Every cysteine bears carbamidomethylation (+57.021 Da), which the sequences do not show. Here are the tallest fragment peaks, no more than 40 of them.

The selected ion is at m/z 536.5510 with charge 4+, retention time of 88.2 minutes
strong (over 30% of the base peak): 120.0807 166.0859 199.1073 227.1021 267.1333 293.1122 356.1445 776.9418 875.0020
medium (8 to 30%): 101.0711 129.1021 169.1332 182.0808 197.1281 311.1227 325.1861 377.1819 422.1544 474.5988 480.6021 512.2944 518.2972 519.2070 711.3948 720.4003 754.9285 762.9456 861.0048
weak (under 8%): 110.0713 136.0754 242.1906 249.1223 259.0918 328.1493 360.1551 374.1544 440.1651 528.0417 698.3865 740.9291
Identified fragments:
101.0711: Imm-Q
120.0807: Imm-F
166.0859: y1
249.1223: y2-H2O
267.1333: y2
325.1861: internal PVQ
377.1819: y3-H2O
480.6021: b12³⁺
518.2972: b13³⁺
711.3948: b12-H2O²⁺
720.4003: b12²⁺
776.9418: b13²⁺
875.0020: b15²⁺
Rank 1: RKLLEGEENRITIPVQTF
Match confidence: fairly confident
Modified residues: none
Molecular formula: C95H159N27O29
Calculated monoisotopic mass: 2142.1797 Da
Precursor error: -2.2 ppm
Cleavages seen: 5 of 17
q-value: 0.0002
Source protein: Glial fibrillary acidic protein (GFAP, P14136)
Position in protein: 367-384
Taxon: Homo sapiens
Residues the ladder does not order: R1-T12, P14-V15

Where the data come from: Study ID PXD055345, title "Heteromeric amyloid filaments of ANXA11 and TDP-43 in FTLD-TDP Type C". Sample source (organism): Homo sapiens. Sample details: material: prefrontal cortex, sarkosyl-insoluble filament extract; clinical group: FTLD-TDP type C; extract: sarkosyl-insoluble, chymotrypsin digest; fraction: 4. The sample was digested using chymotrypsin. Data were collected with HCD fragmentation on Q Exactive Plus.